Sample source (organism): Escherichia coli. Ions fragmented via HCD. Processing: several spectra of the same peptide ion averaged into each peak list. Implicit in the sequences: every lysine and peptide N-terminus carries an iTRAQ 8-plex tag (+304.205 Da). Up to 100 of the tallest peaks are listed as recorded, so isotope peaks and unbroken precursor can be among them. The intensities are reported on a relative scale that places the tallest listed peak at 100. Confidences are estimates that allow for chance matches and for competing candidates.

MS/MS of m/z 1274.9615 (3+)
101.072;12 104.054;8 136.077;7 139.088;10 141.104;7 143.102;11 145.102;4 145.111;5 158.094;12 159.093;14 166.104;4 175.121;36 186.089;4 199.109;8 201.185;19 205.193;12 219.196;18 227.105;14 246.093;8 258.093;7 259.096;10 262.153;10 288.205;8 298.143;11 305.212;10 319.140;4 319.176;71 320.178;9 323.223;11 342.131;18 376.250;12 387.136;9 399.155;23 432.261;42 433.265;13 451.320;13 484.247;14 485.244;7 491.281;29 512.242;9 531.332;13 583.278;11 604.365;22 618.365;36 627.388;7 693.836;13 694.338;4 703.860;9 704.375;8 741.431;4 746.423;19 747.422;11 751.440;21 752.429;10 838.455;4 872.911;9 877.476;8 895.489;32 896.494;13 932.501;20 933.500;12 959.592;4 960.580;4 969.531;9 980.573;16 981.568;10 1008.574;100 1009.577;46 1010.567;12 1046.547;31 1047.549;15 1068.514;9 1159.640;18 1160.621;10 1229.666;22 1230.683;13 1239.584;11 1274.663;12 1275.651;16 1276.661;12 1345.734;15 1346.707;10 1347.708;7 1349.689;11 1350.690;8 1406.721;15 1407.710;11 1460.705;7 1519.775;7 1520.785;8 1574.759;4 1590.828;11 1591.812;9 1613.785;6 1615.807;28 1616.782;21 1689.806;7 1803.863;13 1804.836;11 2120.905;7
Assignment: GEIFSGLPEN[+0.9840]GIAIMNADNNDWLNWQSVIGSR
Match confidence: 0.99
Other contenders: nothing close
Mods: deamidation on N10; Monoisotopic mass: 3821.8626 Da; Bonds covered: 24 of 31; Species: Escherichia coli
Peak assignments: 175.121 = y1, 262.153 = y2, 319.176 = y3, 432.261 = y4, 531.332 = y5, 618.365 = y6, 746.423 = y7, 932.501 = y8, 1046.547 = y9, 1159.640 = y10, 1345.734 = y11, 1460.705 = y12, 1574.759 = y13, 1803.863 = y15, 491.281 = b2, 604.365 = b3, 751.440 = b4, 838.455 = b5, 895.489 = b6, 1008.574 = b7, 1349.689 = b10, 1406.721 = b11, 1519.775 = b12, 1590.828 = b13, 158.094 = y1-NH3, 877.476 = b6-H2O, 980.573 = a7, 186.089 = int. NA, 199.109 = int. PE-CO, 227.105 = int. PE, 246.093 = int. MN, 342.131 = int. PEN[+0.9840], 399.155 = int. PEN[+0.9840]G, 512.242 = int. PEN[+0.9840]GI, 583.278 = int. PEN[+0.9840]GIA, 101.072 = immonium Q, 104.054 = immonium M, 159.093 = immonium W, 305.212 = whole tag, 320.178 = y3 13C, 433.265 = y4 13C, 747.422 = y7 13C, 896.494 = b6 13C, 933.500 = y8 13C, 981.568 = a7 13C, 1009.577 = b7 13C, 1010.567 = b7 13C2, 1047.549 = y9 13C, 1350.690 = b10 13C, 1407.710 = b11 13C, 1520.785 = b12 13C, 1591.812 = b13 13C